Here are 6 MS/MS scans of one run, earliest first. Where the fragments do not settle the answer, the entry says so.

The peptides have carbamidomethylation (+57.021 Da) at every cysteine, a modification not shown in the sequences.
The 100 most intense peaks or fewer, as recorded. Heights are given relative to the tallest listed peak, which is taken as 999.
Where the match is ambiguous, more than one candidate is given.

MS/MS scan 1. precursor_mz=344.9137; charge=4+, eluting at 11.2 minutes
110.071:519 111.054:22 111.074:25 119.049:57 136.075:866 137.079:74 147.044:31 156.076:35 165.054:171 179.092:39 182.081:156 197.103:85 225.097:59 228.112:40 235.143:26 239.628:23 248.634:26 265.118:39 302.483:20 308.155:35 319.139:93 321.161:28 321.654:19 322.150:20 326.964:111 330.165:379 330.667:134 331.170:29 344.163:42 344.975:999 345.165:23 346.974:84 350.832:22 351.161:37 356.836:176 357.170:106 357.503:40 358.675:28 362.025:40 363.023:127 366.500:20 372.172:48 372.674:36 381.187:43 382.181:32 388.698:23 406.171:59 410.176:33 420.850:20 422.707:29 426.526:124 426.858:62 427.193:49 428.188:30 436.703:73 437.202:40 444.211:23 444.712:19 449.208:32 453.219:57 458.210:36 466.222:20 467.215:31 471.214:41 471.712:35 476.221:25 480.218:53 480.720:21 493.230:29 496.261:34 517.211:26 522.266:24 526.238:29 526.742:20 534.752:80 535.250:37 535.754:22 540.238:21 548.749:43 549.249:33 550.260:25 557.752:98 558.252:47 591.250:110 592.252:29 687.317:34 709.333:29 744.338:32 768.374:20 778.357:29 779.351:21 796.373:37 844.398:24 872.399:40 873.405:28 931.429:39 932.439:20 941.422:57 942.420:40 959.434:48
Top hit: VYERTHGQSHY - 0.99
Molecular formula: C60H85N19O19 | Calculated mass: 1375.6269 Da | Explained intensity: 38% | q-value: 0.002 | Measured neutral mass: 1375.626 Da | Specificity: one end was not made by the enzyme | Residues whose order the peaks leave open: R4-H6, G7-Q8
Annotated peaks: 136.075 Y immonium; 110.071 H immonium; 182.081 y1; 426.526 y10³⁺; 591.250 y5; 557.752 y9²⁺; 319.139 y2; 197.103 int(SH-CO); 137.079 Y immonium+i; 426.858 y10³⁺+i; 225.097 int(SH); 406.171 y3; 427.193 y10³⁺+2i; 372.172 y9³⁺; 558.252 y9²⁺+i; 548.749 y9-H2O²⁺; 410.176 int(HGQS); 549.249 y9-H2O²⁺+i; 493.230 y8²⁺; 592.252 y5+i; 235.143 a2; 550.260 int(YERT); 111.074 H immonium+i; 768.374 b6-H2O

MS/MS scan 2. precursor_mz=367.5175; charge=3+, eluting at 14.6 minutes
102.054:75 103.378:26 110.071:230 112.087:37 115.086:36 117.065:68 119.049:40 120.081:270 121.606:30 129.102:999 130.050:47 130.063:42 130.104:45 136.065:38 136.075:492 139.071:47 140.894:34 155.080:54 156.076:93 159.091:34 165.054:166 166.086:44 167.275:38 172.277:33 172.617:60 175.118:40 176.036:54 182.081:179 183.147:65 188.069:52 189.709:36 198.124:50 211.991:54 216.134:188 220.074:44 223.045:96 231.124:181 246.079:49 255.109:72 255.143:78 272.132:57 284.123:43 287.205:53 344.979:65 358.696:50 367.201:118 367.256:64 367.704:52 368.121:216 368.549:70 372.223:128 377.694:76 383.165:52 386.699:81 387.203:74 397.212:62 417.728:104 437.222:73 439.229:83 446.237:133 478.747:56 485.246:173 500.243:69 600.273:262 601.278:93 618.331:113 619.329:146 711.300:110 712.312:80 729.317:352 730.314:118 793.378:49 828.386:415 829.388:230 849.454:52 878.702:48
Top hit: GSKVEDRFY - 0.99
Molecular formula: C49H73N13O16 | Calculated mass: 1099.5298 Da | Explained intensity: 41% | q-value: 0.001 | Measured neutral mass: 1099.531 Da | Residues whose order the peaks leave open: G1-S2
Annotated peaks: 136.075 Y immonium; 828.386 y6; 729.317 y5; 120.081 F immonium; 600.273 y4; 829.388 y6+i; 182.081 y1; 485.246 y3; 372.223 b4; 730.314 y5+i; 711.300 y5-H2O; 601.278 y4+i; 386.699 b7²⁺; 255.143 b3-H2O; 377.694 b7-H2O²⁺; 102.054 E immonium; 387.203 b7²⁺+i; 500.243 int(VEDR); 117.065 a2; 478.747 y7²⁺; 112.087 R-NH3 immonium

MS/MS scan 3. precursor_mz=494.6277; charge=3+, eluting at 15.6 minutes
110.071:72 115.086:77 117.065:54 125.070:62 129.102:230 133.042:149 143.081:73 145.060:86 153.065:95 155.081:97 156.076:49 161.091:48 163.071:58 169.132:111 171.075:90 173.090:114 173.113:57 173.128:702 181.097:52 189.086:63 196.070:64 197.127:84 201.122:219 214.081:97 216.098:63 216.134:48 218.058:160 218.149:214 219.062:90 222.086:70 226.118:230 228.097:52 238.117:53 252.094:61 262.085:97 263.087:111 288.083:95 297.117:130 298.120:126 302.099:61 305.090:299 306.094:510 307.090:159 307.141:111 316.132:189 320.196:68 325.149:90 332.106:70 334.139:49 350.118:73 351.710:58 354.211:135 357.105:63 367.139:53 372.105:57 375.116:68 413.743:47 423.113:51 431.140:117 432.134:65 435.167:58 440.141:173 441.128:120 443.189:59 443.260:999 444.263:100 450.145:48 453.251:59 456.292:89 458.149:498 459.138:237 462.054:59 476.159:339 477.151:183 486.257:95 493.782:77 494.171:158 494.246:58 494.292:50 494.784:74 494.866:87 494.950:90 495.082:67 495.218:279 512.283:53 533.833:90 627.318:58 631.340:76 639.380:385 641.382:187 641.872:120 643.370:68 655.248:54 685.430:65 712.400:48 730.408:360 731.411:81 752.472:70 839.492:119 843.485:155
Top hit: SLSQSKVLPVPQKA - 0.99
Molecular formula: C66H116N18O20 | Calculated mass: 1480.8613 Da | Explained intensity: 30% | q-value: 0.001 | Measured neutral mass: 1480.861 Da | Specificity: one end was not made by the enzyme | Residues whose order the peaks leave open: S1-L2, S3-Q4, S5-K6, P9-V10, P11-Q12, K13-A14
Annotated peaks: 443.260 y4; 173.128 a2; 639.380 y6; 730.408 b7; 201.122 b2; 218.149 y2; 641.382 y12²⁺; 843.485 b8; 354.211 int(PQK); 444.263 y4+i; 533.833 y10²⁺; 731.411 b7+i; 631.340 b6; 752.472 y7; 320.196 y6²⁺; 712.400 b7-H2O

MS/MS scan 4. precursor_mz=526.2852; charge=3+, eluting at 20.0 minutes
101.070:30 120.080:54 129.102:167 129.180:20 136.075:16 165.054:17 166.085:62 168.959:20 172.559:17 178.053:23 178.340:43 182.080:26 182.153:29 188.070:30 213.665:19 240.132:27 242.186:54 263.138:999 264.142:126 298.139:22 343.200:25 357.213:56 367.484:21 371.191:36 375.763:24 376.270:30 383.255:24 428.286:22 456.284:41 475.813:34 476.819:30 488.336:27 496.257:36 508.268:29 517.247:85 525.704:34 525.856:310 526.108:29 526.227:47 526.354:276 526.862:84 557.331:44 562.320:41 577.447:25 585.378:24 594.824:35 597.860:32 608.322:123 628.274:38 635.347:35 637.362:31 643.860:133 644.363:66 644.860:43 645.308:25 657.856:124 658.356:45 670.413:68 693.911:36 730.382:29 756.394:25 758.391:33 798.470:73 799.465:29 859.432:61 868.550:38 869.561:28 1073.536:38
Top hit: LKDVTLQKQ[Deamidated]CVPF - 0.85
Molecular formula: C71H117N17O21S | Calculated mass: 1575.8331 Da | Explained intensity: 46% | Measured neutral mass: 1575.834 Da | Residues whose order the peaks leave open: L1-K2, K8-C10
Annotated peaks: 263.138 y2; 264.142 y2+i; 657.856 b11²⁺; 608.322 b10²⁺; 517.247 int(KQ[Deamidated]CV); 798.470 b7; 670.413 b6; 166.085 y1; 357.213 b3; 120.080 F immonium; 242.186 b2; 658.356 b11²⁺+i; 557.331 b5; 456.284 b4; 101.070 Q immonium; 343.200 int(KDV); 428.286 a4

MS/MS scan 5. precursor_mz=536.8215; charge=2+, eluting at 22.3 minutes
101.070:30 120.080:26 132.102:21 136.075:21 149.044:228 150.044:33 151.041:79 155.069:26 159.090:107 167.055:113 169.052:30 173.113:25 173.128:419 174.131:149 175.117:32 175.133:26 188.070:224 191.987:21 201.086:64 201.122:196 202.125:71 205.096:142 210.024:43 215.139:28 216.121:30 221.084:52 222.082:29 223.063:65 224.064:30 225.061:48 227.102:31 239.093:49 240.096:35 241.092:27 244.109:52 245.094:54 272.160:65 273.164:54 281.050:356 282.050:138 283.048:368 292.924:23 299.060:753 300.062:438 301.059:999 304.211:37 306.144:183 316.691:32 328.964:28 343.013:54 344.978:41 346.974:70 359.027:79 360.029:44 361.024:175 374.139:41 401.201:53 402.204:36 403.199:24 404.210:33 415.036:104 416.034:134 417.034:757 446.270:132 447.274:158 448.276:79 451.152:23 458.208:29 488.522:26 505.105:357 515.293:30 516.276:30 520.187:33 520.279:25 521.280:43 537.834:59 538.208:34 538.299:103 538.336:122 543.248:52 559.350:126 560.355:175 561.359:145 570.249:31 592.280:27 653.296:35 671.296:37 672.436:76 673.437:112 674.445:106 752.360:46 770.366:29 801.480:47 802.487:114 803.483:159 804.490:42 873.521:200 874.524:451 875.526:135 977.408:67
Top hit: SLAEIIGITR - 0.70
Measured neutral mass: 1071.628 Da
Annotated peaks: 173.128 a2; 201.122 b2; 446.270 y4; 559.350 y5; 672.436 y6; 202.125 b2+i; 272.160 b3; 401.201 b4; 801.480 y7; 175.117 y1

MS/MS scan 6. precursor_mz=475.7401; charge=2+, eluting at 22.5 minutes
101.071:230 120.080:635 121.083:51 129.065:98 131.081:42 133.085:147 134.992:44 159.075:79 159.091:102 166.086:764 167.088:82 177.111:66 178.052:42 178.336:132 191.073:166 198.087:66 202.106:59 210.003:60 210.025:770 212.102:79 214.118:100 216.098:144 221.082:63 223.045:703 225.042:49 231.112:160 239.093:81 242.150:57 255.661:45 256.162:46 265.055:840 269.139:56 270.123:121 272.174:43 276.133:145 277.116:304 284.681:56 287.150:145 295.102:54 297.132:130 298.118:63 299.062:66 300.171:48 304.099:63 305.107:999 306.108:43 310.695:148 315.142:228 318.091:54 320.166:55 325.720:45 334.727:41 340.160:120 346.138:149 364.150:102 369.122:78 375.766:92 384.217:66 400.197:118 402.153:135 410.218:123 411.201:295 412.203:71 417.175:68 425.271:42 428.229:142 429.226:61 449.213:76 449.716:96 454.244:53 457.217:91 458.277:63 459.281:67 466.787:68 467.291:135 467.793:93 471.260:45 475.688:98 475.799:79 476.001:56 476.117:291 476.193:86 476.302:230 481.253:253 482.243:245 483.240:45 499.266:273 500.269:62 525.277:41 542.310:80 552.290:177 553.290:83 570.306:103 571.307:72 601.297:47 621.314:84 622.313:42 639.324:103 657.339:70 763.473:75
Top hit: QWIAASQF - 0.99
Molecular formula: C45H63N11O12 | Calculated mass: 949.4658 Da | Explained intensity: 37% | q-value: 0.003 | Measured neutral mass: 949.466 Da | Residues whose order the peaks leave open: Q1-W2
Annotated peaks: 166.086 y1; 120.080 F immonium; 277.116 y2-NH3; 411.201 b3-NH3; 499.266 b4; 481.253 b4-H2O; 482.243 b4-NH3; 101.071 a1; 315.142 b2; 552.290 b5-H2O; 276.133 y2-H2O; 287.150 a2; 428.229 b3; 297.132 b2-H2O; 410.218 b3-H2O; 570.306 b5; 639.324 b6-H2O; 159.091 W immonium; 364.150 y3-NH3; 553.290 b5-H2O+i; 167.088 y1+i; 542.310 a5; 571.307 b5+i; 412.203 b3-NH3+i; 657.339 b6; 298.118 b2-NH3; 500.269 b4+i; 121.083 F immonium+i

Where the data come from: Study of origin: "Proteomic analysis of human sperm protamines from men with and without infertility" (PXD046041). Sample source (organism): Homo sapiens. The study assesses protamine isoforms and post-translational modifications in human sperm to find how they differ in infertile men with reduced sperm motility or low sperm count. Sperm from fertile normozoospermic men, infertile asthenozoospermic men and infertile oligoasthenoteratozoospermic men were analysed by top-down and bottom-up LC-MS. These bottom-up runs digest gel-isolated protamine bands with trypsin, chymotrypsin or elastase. Recorded for this sample: material: sperm; extract: acid-extracted protamines, gel bands of protamine 1 and 2. The protein sample was treated with chymotrypsin for digestion. Instrument = Orbitrap Fusion Lumos.